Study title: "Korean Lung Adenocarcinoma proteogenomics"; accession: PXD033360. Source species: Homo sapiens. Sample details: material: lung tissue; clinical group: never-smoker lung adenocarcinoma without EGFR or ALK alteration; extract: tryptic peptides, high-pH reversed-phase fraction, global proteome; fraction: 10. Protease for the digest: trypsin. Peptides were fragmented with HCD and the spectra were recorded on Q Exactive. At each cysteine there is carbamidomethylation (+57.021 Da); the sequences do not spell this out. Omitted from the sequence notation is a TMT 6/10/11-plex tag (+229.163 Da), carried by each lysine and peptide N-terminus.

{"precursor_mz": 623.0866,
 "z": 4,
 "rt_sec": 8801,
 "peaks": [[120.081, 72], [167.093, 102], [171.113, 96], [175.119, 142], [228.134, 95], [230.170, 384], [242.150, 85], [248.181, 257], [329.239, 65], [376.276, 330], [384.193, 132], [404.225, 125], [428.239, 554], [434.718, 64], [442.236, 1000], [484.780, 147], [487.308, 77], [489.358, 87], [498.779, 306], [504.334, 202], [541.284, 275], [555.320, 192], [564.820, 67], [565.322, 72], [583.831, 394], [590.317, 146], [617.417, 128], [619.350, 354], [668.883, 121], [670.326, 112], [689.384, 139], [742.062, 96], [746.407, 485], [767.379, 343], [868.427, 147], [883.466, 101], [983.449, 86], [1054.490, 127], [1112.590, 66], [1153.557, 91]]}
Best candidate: VTCVGHIIGAVVADTPEHTQR
How sure: near certain, 99%
Mods: only the fixed ones | Calculated mass: 2488.3059 Da | Precursor mass error: +4.6 ppm | Precursor neutral mass: 2488.317 Da | Order not shown by the fragments: T2-C3, T19-Q20
Annotation: 171.113 int IG, 175.119 y1, 228.134 int GAV, 230.170 cleaved tag, 242.150 int IGA, 329.239 b1, 384.193 y6++, 404.225 y3, 434.718 y7++, 442.236 b6++, 498.779 b7++, 541.284 y4, 555.320 b8++, 583.831 b9++, 590.317 b3, 619.350 b10++, 668.883 b11++, 670.326 y5, 689.384 b4, 746.407 b5, 767.379 y6, 868.427 y7, 883.466 b6, 983.449 y8, 1054.490 y9, 1153.557 y10